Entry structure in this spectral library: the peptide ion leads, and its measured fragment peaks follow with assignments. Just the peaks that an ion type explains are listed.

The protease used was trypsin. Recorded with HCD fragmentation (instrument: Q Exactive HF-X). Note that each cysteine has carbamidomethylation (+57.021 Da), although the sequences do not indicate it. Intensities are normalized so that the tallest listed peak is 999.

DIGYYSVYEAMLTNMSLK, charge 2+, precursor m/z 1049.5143
	1300.640,999 (y11)
	286.144,935 (b3)
	136.077,880 (immonium Y)
	1008.533,535 (y9)
	229.121,527 (b2)
	201.126,519 (a2)
	937.505,517 (y8)
	1486.749,493 (y13)
	1137.582,486 (y10)
	693.366,465 (y6)
	421.213,444 (a4)
	592.319,383 (y5)
	449.209,346 (b4)
	806.455,258 (y7)
	347.237,252 (y3)
	147.115,249 (y1)
	1649.824,248 (y14)
	1399.732,243 (y12)
	478.279,227 (y4)
	780.371,162 (b7-H2O)
	384.161,159 (int(GYY))
	612.279,143 (b5)
	193.101,137 (int(GY-CO))
	129.105,119 (y1-H2O)
	681.298,119 (b6-H2O)
	130.089,110 (y1-NH3)
	699.306,110 (b6)
	221.096,98 (int(GY))
	584.283,97 (a5)
Chance of being right: 0.99

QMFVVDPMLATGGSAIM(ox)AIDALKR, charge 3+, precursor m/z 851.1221
	916.506,999 (y18²⁺)
	120.083,491 (immonium F)
	845.434,461 (precursor-NH3³⁺)
	974.019,456 (y19²⁺)
	390.153,445 (b3-NH3)
	260.110,438 (b2)
	1023.551,425 (y20²⁺)
	407.180,423 (b3)
	489.224,360 (b4-NH3)
	232.115,330 (a2)
	884.507,231 (y18-CH4SO²⁺)
	175.122,224 (y1)
	1146.630,218 (y22²⁺)
	1318.734,217 (y13)
	1419.777,205 (y14)
	933.529,202 (y8)
	487.340,197 (y4)
	845.115,191 (precursor-H2O³⁺)
	1490.810,191 (y15)
	702.334,185 (b6-H2O)
	602.371,181 (y5)
	745.909,176 (y15²⁺)
	219.153,165 (int(FV-CO))
	802.454,163 (y16²⁺)
	247.147,151 (int(FV))
	710.395,143 (y14²⁺)
	488.236,137 (b4-H2O)
	506.251,134 (b4)
	242.098,134 (b2-H2O)
	1046.630,131 (y9)
Chance of being right: 0.99

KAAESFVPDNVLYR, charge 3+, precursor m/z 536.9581
	876.468,999 (y7)
	634.327,743 (b6)
	438.738,567 (y7²⁺)
	664.386,414 (y5)
	451.272,405 (y3)
	733.397,346 (b7)
	779.415,325 (y6)
	120.083,320 (immonium F)
	213.090,238 (int(PD))
	327.134,178 (int(PDN))
	616.316,162 (b6-H2O)
	175.121,156 (y1)
	487.258,141 (b5)
	550.342,129 (y4)
	338.187,127 (y2)
	185.094,102 (int(PD-CO))
	859.445,98 (y7-NH3)
	469.250,96 (b5-H2O)
	430.226,90 (y7-NH3²⁺)
	705.404,89 (a7)
	606.333,89 (a6)
	136.077,82 (immonium Y)
	426.204,64 (int(VPDN))
	400.223,57 (b4)
	715.386,56 (b7-H2O)
	1059.525,47 (b10)
	435.190,39 (int(AESF))
	434.244,38 (y3-NH3)
	636.349,38 (b12²⁺)
	321.161,37 (y2-NH3)
	858.457,36 (y7-H2O)
	271.180,32 (b3)
	762.391,30 (y6-NH3)
	647.357,28 (y5-NH3)
	539.285,26 (int(PDNVL))
	200.142,26 (b2)
	201.090,25 (int(AE))
	488.277,25 (y8²⁺)
Chance of being right: 0.99

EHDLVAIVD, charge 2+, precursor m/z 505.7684
	665.334,999 (b6)
	233.116,523 (y2)
	778.420,480 (b7)
	102.057,250 (a1)
	594.296,216 (b5)
	495.225,202 (b4)
	134.047,171 (y1)
	382.139,145 (b3)
	647.322,106 (b6-H2O)
	477.214,78 (b4-H2O)
	267.112,76 (b2)
	750.420,70 (a7)
Chance of being right: 0.99